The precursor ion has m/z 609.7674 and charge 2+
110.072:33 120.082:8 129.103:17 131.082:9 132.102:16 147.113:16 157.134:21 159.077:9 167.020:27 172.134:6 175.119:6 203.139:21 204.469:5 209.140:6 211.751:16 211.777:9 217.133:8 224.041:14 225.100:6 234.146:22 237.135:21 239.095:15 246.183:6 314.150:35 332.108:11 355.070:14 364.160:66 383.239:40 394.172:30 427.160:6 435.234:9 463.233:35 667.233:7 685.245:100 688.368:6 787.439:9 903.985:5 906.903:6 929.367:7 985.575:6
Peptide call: HSSDEEPFSAL - confident
Calculated monoisotopic mass: 1217.5200 Da; Precursor error: +0.2 ppm; Intensity explained: 30%; Bond coverage: 6 of 10; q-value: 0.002; Organism: Bacillus subtilis; Measured neutral mass: 1217.520 Da; Residues whose order the peaks leave open: H1-S2, S3-D4, P7-F8
Fragment annotation: 685.245 b6+, 110.072 imm H, 203.139 y2+, 132.102 y1+, 332.108 int SDE, 120.082 imm F, 667.233 b6-H2O+, 929.367 b8+, 225.100 b2+, 427.160 b4+

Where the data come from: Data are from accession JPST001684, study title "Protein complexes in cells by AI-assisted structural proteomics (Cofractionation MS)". The sample was sourced from Bacillus subtilis subsp. subtilis str. 168. Sample conditions: strain: 168. The digestion used trypsin. Instrument for these spectra: Q Exactive.